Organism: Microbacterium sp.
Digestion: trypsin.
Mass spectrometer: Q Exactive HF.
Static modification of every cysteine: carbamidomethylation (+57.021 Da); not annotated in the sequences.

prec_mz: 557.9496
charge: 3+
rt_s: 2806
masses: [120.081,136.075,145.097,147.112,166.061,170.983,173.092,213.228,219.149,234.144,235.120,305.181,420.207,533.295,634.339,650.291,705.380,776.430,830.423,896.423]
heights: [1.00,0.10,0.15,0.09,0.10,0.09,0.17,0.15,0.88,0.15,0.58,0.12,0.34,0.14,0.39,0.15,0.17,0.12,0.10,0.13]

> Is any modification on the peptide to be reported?
Modifications to report: none.

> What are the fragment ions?
m/z 147.112: y1+
m/z 234.144: y2+
m/z 305.181: y3+
m/z 420.207: y4+
m/z 533.295: y5+
m/z 634.339: y6+
m/z 705.380: y7+
m/z 896.423: b9+
m/z 830.423: y9-NH3+
m/z 219.149: a2+
m/z 145.097: internal AT-CO
m/z 173.092: internal AT
m/z 235.120: internal PH
m/z 120.081: imm. F

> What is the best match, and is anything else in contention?
1) FVPHSAEGAAATLDASK (confident, 99%)